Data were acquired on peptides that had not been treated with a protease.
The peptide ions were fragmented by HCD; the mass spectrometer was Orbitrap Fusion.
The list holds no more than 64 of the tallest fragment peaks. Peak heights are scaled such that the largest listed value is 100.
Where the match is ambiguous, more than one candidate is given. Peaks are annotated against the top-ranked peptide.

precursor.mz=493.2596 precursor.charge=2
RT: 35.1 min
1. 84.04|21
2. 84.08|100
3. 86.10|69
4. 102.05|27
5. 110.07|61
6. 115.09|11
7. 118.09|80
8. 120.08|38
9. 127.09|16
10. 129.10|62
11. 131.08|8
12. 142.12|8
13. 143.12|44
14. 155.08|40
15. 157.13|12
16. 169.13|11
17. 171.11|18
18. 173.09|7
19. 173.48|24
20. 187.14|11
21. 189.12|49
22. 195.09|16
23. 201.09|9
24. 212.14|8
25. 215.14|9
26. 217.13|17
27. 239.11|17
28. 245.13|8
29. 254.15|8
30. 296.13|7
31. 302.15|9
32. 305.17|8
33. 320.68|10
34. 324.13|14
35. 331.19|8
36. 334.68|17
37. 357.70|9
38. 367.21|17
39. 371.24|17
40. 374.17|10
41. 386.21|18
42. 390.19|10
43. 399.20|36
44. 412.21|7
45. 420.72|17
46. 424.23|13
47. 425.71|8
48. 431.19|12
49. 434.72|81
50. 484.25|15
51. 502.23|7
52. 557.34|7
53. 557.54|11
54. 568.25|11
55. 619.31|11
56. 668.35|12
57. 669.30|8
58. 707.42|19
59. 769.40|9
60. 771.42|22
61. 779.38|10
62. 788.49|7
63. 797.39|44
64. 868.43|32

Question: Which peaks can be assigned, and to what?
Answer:
y1 +V 118.09
y2 +A 189.12
y6 619.31
b3 +KTH 367.21
b4 +G 424.23
b6 +PF 668.35
b6^2+ 334.68
b7 +E 797.39
b7^2+ 399.20
b8 +A 868.43
b8^2+ 434.72
y2-H2O 171.11
b2-H2O 212.14
b7-H2O 779.38
b7-H2O^2+ 390.19
b8-H2O^2+ 425.71
a7 769.40
parent-H2O^2+ 484.25
int(THG) 296.13
int(GPF) 302.15
int(PFE) 374.17
int(GPFE) 431.19
E-H2O immonium 84.04
K-NH3 immonium 84.08
E immonium 102.05
H immonium 110.07
F immonium 120.08

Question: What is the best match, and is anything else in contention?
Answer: KTHGPFEAV (high)

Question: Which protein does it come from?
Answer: E3 ubiquitin-protein ligase RNF213 (RNF213, Q63HN8), residues 3966 to 3974.